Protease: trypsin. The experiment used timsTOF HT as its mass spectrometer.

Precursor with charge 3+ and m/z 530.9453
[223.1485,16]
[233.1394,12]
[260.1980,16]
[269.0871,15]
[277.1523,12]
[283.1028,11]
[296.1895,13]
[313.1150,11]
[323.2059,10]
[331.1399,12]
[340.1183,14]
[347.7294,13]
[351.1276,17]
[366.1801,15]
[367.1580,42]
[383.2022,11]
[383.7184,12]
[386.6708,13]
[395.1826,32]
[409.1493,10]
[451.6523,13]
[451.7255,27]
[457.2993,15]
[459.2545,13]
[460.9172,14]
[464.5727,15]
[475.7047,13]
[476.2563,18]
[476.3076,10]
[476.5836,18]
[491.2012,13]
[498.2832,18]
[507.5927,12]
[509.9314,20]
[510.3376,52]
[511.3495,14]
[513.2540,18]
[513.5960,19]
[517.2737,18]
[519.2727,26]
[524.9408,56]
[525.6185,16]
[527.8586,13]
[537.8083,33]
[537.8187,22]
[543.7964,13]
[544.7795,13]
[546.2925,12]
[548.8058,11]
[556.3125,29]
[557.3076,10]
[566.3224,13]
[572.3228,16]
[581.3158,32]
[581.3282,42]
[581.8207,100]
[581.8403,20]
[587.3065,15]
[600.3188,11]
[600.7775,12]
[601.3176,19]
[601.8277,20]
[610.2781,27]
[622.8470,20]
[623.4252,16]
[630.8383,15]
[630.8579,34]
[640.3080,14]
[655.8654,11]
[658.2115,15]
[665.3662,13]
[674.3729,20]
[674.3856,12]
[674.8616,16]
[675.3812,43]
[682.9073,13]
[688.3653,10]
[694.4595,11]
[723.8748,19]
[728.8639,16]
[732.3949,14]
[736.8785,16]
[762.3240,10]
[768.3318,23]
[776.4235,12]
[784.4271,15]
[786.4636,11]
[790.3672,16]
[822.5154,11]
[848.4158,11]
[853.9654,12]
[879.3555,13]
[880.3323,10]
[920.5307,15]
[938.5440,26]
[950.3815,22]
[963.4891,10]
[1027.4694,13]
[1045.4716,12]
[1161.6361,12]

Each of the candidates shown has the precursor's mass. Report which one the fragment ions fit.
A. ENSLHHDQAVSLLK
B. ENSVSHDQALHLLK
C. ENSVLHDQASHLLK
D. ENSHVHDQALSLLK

Final answer: B, ENSVSHDQALHLLK.

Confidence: secure, 99%
Peak labels:
260.1980	y2
510.3376	y4
623.4252	y5
694.4595	y6
347.7294	y6(2+)
822.5154	y7
537.8083	y9(2+)
1161.6361	y10
581.3282	y10(2+)
630.8579	y11(2+)
674.3729	y12(2+)
920.5307	y8-17
572.3228	y10-18(2+)
665.3662	y12-18(2+)
313.1150	b3-18
879.3555	b8-18
880.3323	b8-17
950.3815	b9-18
475.7047	b9-18(2+)
600.7775	b11-18(2+)
524.9408	precursor-18(3+)